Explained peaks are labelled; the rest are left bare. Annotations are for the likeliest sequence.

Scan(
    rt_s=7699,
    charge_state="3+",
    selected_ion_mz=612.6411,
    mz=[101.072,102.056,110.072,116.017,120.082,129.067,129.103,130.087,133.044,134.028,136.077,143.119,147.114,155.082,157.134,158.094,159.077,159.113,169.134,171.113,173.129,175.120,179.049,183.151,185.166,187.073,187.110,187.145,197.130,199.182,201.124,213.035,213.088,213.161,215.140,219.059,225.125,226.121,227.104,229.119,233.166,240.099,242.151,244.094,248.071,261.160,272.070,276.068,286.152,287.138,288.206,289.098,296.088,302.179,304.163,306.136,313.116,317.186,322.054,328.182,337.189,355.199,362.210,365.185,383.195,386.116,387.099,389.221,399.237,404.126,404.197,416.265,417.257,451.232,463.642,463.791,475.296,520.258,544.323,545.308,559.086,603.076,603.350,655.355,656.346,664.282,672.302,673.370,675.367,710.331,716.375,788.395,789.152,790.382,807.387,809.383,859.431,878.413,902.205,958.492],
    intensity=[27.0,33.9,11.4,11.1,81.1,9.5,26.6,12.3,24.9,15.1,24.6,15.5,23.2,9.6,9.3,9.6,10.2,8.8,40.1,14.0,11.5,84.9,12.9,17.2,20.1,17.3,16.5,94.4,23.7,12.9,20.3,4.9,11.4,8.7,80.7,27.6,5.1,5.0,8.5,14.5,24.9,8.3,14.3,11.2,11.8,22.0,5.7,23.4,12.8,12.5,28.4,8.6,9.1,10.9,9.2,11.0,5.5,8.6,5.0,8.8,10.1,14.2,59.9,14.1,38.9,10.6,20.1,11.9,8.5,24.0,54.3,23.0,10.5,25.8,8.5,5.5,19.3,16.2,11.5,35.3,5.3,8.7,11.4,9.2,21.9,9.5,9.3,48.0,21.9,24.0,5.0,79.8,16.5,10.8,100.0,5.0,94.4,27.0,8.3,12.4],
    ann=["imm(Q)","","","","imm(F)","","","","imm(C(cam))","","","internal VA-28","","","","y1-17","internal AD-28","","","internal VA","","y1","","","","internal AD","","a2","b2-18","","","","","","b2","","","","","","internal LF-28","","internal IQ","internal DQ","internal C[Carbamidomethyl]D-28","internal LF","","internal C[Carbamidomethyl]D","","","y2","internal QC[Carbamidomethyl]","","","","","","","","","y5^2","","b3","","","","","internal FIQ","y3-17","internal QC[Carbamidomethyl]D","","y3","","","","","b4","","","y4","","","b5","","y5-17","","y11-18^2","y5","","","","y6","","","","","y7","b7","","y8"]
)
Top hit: TLFIQC[Carbamidomethyl]DVADQQ[Deamidated]QLR, more likely than not, 80%; or TLFIQC[Carbamidomethyl]DVADQQQ[Deamidated]LR, less likely, 10%; or TLFIQC[Carbamidomethyl]DVADQ[Deamidated]QQLR, less likely, 10%
Localization is not certain.
Protein's organism: Homo sapiens; Neutral mass: 1834.901 Da

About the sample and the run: Sample organism: Homo sapiens. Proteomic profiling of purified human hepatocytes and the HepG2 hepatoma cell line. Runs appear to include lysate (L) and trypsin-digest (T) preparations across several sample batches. Sample details: method: Q Exactive, LC-MS/MS. Proteins were digested with trypsin. The fragmentation method was HCD.